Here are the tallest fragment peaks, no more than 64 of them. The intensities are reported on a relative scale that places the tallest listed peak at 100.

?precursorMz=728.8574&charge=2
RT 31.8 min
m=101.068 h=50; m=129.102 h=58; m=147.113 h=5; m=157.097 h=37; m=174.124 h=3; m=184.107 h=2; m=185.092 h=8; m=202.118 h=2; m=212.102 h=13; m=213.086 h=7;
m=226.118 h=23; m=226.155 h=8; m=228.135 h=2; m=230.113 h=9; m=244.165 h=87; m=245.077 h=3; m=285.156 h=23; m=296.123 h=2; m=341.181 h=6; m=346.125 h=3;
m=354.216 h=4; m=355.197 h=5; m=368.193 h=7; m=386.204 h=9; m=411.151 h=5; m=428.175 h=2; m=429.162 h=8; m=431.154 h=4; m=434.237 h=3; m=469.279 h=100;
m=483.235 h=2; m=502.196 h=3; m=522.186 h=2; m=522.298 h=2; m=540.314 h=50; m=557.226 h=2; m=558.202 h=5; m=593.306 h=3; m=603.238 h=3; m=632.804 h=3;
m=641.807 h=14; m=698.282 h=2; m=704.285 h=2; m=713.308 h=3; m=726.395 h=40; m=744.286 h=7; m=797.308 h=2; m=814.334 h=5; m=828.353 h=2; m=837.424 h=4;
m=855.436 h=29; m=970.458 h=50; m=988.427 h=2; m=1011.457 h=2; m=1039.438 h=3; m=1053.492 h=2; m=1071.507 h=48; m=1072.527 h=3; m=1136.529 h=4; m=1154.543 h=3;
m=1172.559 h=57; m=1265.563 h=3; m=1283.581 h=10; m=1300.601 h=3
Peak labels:
147.113: y1 +K
244.165: y2 +P
469.279: y4 +PQ
540.314: y5 +A
726.395: y6 +W
855.436: y7 +E
970.458: y8 +D
1071.507: y9 +T
1172.559: y10 +T
157.097: b2 +GV
285.156: b3 +Q
386.204: b4 +T
988.427: b9
226.155: y2-H2O
354.216: y3-H2O
355.197: y3-NH3
837.424: y7-H2O
1053.492: y9-H2O
1154.543: y10-H2O
1283.581: y11-NH3
641.807: y11-H2O 2+
368.193: b4-H2O
713.308: b7-H2O
129.102: a2
202.118: internal QT-CO
212.102: internal QT-H2O
226.118: internal PQ
228.135: internal VQ
230.113: internal QT
245.077: internal DE
346.125: internal TDE
431.154: internal DEW
483.235: internal WAPQ
502.196: internal DEWA
Potential peptides:
1. GVQTTDEWAPQPK (prob. 0.99)
Elemental formula: C64H97N17O22 | Calculated monoisotopic mass: 1455.6994 Da | Mass error: +0.6 ppm | Matched intensity: 82% | Cleavages seen: 10 of 12 | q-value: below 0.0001 | Protein match: Cytoplasmic dynein 1 intermediate chain 2 (SMACR_04637, A0A8S9A4H4) | Protein positions: 144-156 | Species: Sordaria macrospora | Precursor neutral mass: 1455.700 Da | Order not fixed by the main ion series: G1-V2, P10-Q11

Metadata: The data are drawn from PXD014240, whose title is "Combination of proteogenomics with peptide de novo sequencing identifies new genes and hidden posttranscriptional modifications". The biological source of the sample is Sordaria macrospora. Sample details: strain: R19027 (wild type); genotype: wild type; genome: PRJNA391581; material: mycelium; time: 7 days; medium: BMM liquid medium; method: trypsin digestion, pH 8. Protease used: trypsin.